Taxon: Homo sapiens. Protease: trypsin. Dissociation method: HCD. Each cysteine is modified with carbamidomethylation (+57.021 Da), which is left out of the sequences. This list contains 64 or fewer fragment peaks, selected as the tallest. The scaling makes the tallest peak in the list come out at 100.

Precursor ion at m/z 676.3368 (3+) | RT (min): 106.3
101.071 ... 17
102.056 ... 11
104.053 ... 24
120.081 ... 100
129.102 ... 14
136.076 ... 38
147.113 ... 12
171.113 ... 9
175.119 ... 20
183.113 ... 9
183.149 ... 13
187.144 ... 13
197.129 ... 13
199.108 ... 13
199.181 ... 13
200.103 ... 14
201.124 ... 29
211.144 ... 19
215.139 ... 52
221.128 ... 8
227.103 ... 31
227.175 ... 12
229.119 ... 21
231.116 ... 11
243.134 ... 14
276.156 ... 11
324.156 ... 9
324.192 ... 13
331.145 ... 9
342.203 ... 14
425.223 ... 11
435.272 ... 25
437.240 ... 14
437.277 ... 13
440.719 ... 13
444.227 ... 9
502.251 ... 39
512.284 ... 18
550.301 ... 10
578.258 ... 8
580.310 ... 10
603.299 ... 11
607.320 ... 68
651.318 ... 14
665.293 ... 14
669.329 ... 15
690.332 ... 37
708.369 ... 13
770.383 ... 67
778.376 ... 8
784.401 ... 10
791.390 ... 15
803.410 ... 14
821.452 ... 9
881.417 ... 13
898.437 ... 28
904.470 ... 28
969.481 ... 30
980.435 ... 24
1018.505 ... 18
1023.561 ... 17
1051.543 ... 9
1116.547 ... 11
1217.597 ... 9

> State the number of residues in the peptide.
Its length is 17 residues.

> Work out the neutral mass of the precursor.
From (m/z − 1.00728) × 3 we get 2025.989 Da.

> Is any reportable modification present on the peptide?
Modifications to report: none.

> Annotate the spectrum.
y1 +R at 175.12, y3 +FL at 435.27, y4 +D at 550.30, y5 +G at 607.32, y6 +Y at 770.38, y7 +Q at 898.44, y8 +A at 969.48, y9 +F at 1116.55, y10 +T at 1217.60, b2 +EL at 243.13, y7-NH3 at 881.42, y7-H2O++ at 440.72, a1 at 102.06, a2 at 215.14, internal LP-CO at 183.15, internal PE-CO at 199.11, internal AQ at 200.10, internal LP at 211.14, internal PE at 227.10, internal PEP at 324.16, internal LPEP at 437.24, internal PEPLMT at 669.33, Imm-Q at 101.07, Imm-M at 104.05, Imm-F at 120.08, Imm-Y at 136.08

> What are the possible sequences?
ELPEPLMTFAQYGDFLR - 0.99
Apparently also in the isolation window: EVLLLMQALNTLSTPEEK, 3+, precursor 677.03. Ions: y1 at 147.11, b2 at 229.12, y2 at 276.16, b3 at 342.20, y4 at 502.25, y5 at 603.30, y6 at 690.33, y7 at 803.41, y9 at 1018.51